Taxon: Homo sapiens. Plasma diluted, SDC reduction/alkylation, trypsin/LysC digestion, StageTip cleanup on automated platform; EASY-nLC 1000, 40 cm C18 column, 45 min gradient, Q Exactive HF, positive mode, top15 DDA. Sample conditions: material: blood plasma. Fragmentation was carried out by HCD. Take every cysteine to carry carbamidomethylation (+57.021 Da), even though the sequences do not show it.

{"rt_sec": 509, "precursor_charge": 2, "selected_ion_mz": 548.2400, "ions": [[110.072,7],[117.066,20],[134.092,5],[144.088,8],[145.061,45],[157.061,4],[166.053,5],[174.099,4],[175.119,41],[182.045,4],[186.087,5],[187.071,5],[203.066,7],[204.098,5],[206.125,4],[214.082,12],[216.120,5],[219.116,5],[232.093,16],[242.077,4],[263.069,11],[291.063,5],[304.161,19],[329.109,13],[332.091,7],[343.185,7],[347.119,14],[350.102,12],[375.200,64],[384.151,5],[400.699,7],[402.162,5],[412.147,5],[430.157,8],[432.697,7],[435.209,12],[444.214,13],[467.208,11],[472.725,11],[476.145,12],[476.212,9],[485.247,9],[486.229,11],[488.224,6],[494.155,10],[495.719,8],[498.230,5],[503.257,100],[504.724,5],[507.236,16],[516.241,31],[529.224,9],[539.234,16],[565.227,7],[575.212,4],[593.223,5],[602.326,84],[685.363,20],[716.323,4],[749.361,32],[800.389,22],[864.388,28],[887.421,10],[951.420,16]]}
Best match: SGSDM[+15.9949]VQAER 99%
Modifications: oxidation on M5 | Precursor error: -0.7 ppm | Bond coverage: 9 of 9 | From protein: Complement C3 (C3, P01024) | Taxon: Homo sapiens | Precursor neutral mass: 1094.465 Da | Residues whose order the peaks leave open: none
Ions assigned: 175.119 -> y1 | 304.161 -> y2 | 375.200 -> y3 | 503.257 -> y4 | 602.326 -> y5 | 749.361 -> y6 | 864.388 -> y7 | 432.697 -> y7^2 | 951.420 -> y8 | 476.212 -> y8^2 | 504.724 -> y9^2 | 145.061 -> b2 | 232.093 -> b3 | 347.119 -> b4 | 494.155 -> b5 | 593.223 -> b6 | 485.247 -> y4-H2O | 486.229 -> y4-NH3 | 685.363 -> y6-CH4SO | 800.389 -> y7-CH4SO | 400.699 -> y7-CH4SO^2 | 887.421 -> y8-CH4SO | 444.214 -> y8-CH4SO^2 | 467.208 -> y8-H2O^2 | 472.725 -> y9-CH4SO^2 | 495.719 -> y9-H2O^2 | 214.082 -> b3-H2O | 329.109 -> b4-H2O | 430.157 -> b5-CH4SO | 476.145 -> b5-H2O | 529.224 -> b6-CH4SO | 575.212 -> b6-H2O | 117.066 -> a2 | 204.098 -> a3 | 565.227 -> a6 | 516.241 -> parent-CH4SO^2 | 539.234 -> parent-H2O^2 | 203.066 -> int(SD) | 263.069 -> int(DM[+15.9949]) | 332.091 -> int(SDM[+15.9949]-H2O) | 350.102 -> int(SDM[+15.9949])